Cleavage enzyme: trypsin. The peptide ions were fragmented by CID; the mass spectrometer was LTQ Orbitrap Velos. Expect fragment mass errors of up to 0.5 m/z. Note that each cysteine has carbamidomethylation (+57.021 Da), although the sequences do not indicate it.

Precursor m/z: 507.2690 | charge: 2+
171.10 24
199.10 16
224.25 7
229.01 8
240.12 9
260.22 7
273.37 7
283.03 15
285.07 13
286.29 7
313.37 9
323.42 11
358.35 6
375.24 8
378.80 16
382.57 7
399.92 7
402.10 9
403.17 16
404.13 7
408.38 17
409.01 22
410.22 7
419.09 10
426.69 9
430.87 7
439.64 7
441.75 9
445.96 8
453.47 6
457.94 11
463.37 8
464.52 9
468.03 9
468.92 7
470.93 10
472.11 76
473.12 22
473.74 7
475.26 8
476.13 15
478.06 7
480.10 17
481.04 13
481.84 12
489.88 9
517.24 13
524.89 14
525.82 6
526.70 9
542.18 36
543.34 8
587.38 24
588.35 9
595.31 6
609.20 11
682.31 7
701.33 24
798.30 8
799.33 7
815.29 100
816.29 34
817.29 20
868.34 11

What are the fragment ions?
- 375.24: y3
- 472.11: y4
- 587.38: y5
- 701.33: y6
- 815.29: y7
- 408.38: y7++
- 199.10: b2
- 542.18: b5
- 798.30: y7-NH3
- 171.10: a2
- 285.07: a3 or y5-H2O++
- 473.12: y4 iso1
- 543.34: b5 iso1
- 588.35: y5 iso1
- 816.29: y7 iso1

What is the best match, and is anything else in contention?
VVNNDPTVR (0.99)

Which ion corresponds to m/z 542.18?
The signal at m/z 542.18 is annotated b5: the first 5 residues (VVNND), charge 1+.

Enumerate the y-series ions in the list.
y3, y4, y5, y6 and y7.

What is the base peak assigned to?
What appears at m/z 815.29 is y7, namely the last 7 residues (NNDPTVR), charge 1+.

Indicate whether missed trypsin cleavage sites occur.
None were missed.